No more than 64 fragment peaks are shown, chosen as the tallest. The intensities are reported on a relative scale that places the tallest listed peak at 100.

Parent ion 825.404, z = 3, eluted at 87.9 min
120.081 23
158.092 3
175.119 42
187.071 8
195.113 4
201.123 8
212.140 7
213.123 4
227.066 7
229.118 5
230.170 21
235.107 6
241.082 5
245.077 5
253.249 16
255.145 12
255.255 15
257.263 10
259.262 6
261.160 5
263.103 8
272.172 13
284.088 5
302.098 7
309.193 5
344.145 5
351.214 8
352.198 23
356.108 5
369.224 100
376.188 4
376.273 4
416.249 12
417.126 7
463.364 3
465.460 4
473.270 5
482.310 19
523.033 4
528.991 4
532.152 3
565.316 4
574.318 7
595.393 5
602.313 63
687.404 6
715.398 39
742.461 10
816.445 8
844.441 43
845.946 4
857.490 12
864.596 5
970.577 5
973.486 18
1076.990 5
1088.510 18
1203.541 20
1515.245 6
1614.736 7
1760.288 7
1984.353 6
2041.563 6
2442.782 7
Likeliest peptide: [TMT6plex]-WGELEEDDGEDLDFLLPPR
Confidence: 0.99
Modified residues: a TMT 6/10/11-plex tag on the N-terminus
Matched intensity: 80%
Precursor neutral mass: 2473.190 Da
Stretches of unproven order: G9-D11
What each peak is: 175.119 y1; 272.172 y2; 369.224 y3; 482.310 y4; 595.393 y5; 742.461 y6; 857.490 y7; 970.577 y8; 416.249 b1; 473.270 b2; 602.313 b3; 715.398 b4; 844.441 b5; 973.486 b6; 1088.510 b7; 1203.541 b8; 158.092 y1-NH3; 255.145 y2-NH3; 351.214 y3-H2O; 352.198 y3-NH3; 574.318 a3; 687.404 a4; 816.445 a5; 187.071 int(GE); 195.113 int(PP); 201.123 int(DL-CO); 227.066 int(ED-H2O); 229.118 int(DL); 235.107 int(DF-CO); 245.077 int(ED); 261.160 int(FL); 263.103 int(DF); 284.088 int(DGE-H2O); 302.098 int(DGE); 344.145 int(DLD); 376.188 int(LDF); 417.126 int(EDDG); 120.081 Imm-F; 230.170 cleaved tag

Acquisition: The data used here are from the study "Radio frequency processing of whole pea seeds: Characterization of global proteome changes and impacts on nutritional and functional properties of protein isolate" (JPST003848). This one is from Lathyrus oleraceus subsp. oleraceus. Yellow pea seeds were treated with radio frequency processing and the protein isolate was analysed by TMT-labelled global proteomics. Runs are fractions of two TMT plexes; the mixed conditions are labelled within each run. The digest was prepared with trypsin. Which instrument? Q Exactive.